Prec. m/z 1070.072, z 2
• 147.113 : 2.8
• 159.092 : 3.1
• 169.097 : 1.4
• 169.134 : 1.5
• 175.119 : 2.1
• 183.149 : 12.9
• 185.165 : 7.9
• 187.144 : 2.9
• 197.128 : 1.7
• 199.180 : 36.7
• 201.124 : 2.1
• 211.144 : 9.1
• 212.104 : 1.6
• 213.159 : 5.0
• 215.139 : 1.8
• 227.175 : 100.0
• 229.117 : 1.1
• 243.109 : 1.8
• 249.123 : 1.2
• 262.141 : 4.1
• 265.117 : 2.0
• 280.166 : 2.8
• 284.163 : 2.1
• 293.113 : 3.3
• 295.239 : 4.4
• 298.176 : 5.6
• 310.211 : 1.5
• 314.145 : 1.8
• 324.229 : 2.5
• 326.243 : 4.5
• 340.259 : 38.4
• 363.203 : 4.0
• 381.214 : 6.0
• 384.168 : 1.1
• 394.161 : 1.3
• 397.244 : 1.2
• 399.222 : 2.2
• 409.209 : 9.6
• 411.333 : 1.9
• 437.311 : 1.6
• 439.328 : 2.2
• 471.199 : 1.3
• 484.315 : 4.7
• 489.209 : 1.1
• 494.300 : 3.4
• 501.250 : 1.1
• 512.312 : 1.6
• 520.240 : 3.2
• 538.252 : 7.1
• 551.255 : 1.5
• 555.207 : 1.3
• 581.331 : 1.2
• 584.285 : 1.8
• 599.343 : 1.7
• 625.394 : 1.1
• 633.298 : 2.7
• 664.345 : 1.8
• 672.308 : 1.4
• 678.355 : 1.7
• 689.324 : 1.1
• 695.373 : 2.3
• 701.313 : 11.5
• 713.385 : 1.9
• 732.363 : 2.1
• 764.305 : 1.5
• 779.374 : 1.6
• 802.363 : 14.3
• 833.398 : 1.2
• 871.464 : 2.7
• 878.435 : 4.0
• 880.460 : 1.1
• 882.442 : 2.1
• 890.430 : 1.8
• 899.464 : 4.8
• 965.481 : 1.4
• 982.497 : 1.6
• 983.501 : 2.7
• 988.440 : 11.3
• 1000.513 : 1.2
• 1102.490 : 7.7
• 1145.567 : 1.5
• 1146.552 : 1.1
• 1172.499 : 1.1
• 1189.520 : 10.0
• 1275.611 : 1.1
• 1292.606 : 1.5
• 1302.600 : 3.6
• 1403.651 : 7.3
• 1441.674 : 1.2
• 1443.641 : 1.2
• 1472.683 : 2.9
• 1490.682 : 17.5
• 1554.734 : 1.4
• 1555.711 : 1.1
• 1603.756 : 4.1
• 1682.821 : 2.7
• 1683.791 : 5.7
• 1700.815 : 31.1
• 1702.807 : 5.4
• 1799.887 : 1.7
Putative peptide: LIIVPLSTLSNWTYEFDK (confidence 99%)
Modifications: none
Elemental formula: C102H155N21O29
Theoretical neutral mass: 2138.1300 Da
Bonds covered: 16 of 17
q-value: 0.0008
Protein: SWI/SNF-related matrix-associated actin-dependent regulator of chromatin subfamily A member 2 (SMARCA2, P51531)
Neutral mass: 2138.129 Da
Order not shown by the fragments: none
Labelled peaks: b2+ = 227.175, b3+ = 340.259, a2+ = 199.180, y14+ = 1700.815, y12+ = 1490.682, y6+ = 802.363, int(PL-CO) = 183.149, y5+ = 701.313, y7+ = 988.440, y9+ = 1189.520, y3+ = 409.209, int(PL) = 211.144, int(IV-CO) = 185.165, y8+ = 1102.490, y11+ = 1403.651, y4+ = 538.252, y14-NH3+ = 1683.791, int(PLS) = 298.176, int(IV) = 213.159, int(IIV) = 326.243, y2+ = 262.141, y13+ = 1603.756, y10+ = 1302.600, int(YE) = 293.113, y4-H2O+ = 520.240, immonium W = 159.092, int(TL-CO) = 187.144, y12-H2O+ = 1472.683, int(PLS-H2O) = 280.166, y1+ = 147.113, y14-H2O+ = 1682.821, int(PLST) = 399.222, b4+ = 439.328, int(LS) = 201.124, int(TY) = 265.117, a4+ = 411.333, int(TL) = 215.139, int(PLSTLS) = 599.343, y15+ = 1799.887, int(VP) = 197.128, int(PLSTL) = 512.312, int(VP-CO) = 169.134, int(IVP) = 310.211, int(TYE) = 394.161, int(YEFD) = 555.207, int(VPLS) = 397.244, int(SNWT) = 489.209, y9-NH3+ = 1172.499, int(LSNW) = 501.250

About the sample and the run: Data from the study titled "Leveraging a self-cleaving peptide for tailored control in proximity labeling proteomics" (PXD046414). Organism(s): Homo sapiens. Digested with trypsin. Mass spectrometer: Q Exactive HF. The software merged each recognised isotope cluster into one peak at charge 1.